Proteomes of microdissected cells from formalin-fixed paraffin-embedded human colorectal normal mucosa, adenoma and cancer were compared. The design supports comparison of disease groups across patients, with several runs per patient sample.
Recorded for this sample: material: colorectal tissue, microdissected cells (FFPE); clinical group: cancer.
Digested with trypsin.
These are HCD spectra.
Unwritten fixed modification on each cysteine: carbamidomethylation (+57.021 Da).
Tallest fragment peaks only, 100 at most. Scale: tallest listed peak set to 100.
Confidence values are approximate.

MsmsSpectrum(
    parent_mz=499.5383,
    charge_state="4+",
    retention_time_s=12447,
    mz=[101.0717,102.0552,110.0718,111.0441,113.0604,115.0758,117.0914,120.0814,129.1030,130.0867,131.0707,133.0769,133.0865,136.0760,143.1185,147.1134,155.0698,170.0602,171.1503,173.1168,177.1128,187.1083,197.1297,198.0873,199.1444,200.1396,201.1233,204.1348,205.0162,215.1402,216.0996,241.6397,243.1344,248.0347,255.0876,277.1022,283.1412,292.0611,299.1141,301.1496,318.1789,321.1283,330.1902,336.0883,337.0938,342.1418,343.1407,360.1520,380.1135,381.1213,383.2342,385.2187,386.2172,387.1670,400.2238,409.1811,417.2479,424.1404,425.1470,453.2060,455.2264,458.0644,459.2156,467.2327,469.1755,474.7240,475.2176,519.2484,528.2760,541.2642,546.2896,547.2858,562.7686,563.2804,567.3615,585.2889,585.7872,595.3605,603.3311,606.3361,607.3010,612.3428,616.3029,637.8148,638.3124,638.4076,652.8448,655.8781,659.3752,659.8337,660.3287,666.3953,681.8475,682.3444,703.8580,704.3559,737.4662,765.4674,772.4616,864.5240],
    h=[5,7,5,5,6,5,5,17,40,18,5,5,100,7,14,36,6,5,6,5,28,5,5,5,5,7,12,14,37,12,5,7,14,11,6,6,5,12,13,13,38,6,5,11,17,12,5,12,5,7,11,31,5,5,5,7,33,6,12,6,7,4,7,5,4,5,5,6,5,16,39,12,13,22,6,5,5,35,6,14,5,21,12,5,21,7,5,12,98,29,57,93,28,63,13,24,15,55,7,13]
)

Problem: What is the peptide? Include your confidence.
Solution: DRLPLAVVGSNTIIEVNGK [0.99]

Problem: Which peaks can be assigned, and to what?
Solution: 102.0552 (imm. E); 129.1030 (y1-H2O); 130.0867 (y1-NH3); 147.1134 (y1); 187.1083 (y2-NH3); 204.1348 (y2); 241.6397 (b4(2+)); 301.1496 (y3-NH3); 318.1789 (y3); 330.1902 (y6(2+)); 360.1520 (internal-GSNT); 383.2342 (b7(2+)); 385.2187 (b3); 400.2238 (y4-NH3); 417.2479 (y4); 528.2760 (y5-H2O); 546.2896 (y5); 567.3615 (a5); 595.3605 (b5); 603.3311 (b12-H2O(2+)); 612.3428 (b12(2+)); 659.3752 (y6); 666.3953 (b6); 737.4662 (a7); 765.4674 (b7); 772.4616 (y7); 864.5240 (b8)

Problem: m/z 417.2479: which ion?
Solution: m/z: 417.2479 | Ion: y4 | Description: the last 4 residues (VNGK), charge 1+

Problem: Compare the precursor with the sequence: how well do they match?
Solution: Theoretical m/z 499.5363; mass error +4.0 ppm.

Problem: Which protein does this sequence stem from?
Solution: Septin-7 (SEPTIN7, Q16181), residues 242 to 260.